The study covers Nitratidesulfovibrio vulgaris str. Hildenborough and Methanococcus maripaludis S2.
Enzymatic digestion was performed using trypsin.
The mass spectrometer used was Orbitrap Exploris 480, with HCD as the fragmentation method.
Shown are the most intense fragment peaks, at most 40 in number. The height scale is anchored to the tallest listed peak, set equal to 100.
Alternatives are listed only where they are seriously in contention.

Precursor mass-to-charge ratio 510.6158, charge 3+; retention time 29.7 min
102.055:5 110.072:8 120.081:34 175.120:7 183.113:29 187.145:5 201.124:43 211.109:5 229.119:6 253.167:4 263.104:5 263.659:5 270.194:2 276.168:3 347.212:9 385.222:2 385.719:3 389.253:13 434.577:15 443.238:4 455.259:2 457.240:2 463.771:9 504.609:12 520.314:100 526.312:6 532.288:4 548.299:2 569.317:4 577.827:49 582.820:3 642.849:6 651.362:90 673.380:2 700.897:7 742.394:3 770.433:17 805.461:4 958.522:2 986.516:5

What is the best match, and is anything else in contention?
EVFDLRPFHITR, 99%

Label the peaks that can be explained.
[(102.06, "a1"), (110.07, "imm H"), (120.08, "imm F"), (175.12, "y1"), (201.12, "a2"), (211.11, "b2-H2O"), (229.12, "b2"), (263.10, "int FD"), (263.66, "y4(2+)"), (270.19, "int LR"), (276.17, "y2"), (385.22, "int DLR"), (385.72, "y6(2+)"), (389.25, "y3"), (434.58, "y10(3+)"), (455.26, "y7-NH3(2+)"), (463.77, "y7(2+)"), (504.61, "p-H2O(3+)"), (520.31, "y8(2+)"), (526.31, "y4"), (532.29, "int FDLR"), (569.32, "y9-NH3(2+)"), (577.83, "y9(2+)"), (642.85, "y10-NH3(2+)"), (651.36, "y10(2+)"), (673.38, "y5"), (700.90, "y11(2+)"), (742.39, "b6-H2O"), (770.43, "y6"), (986.52, "b8-H2O")]